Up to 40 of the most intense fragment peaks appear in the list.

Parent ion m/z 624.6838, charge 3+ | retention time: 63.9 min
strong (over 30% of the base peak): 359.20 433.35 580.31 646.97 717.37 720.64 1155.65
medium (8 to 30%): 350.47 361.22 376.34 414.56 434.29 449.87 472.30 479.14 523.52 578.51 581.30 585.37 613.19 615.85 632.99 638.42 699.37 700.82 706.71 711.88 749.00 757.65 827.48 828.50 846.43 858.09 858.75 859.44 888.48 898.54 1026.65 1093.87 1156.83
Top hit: [TMT6plex]-ELLNQAQEHFGK[TMT6plex] [0.99]
Share of listed intensity explained: 72% | Bonds covered: 10 of 11 | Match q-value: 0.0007 | Protein match: Serotransferrin (TF, P02787) | Organism: Homo sapiens | Stretches of unproven order: N4-Q5
Fragment matches:
359.20  b1
376.34  y1
433.35  y2
434.29  y2+i
449.87  b6^2
472.30  b2
523.52  y7^2
578.51  b8^2 or y8-H2O^2
580.31  y3
581.30  y3+i
585.37  b3
646.97  b9^2
699.37  b4 or y4-H2O
700.82  y10^2
717.37  y4
720.64  b10^2
749.00  b11^2
757.65  y11^2
827.48  b5
846.43  y5
898.54  b6
1026.65  b7
1155.65  b8
1156.83  b8+i

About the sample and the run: Sampled organism(s): Homo sapiens. Experimental condition: material: bronchoalveolar lavage fluid supernatant; mixed groups: active TB pretreatment and end of treatment in one TMT set; extract: albumin and IgG depleted, C18 StageTip fractionated peptides; fraction: fraction 6. Digestion enzyme: trypsin. Instrument = Orbitrap Fusion Lumos; fragmentation = CID. MS2 resolution: low (0.5 m/z tolerance).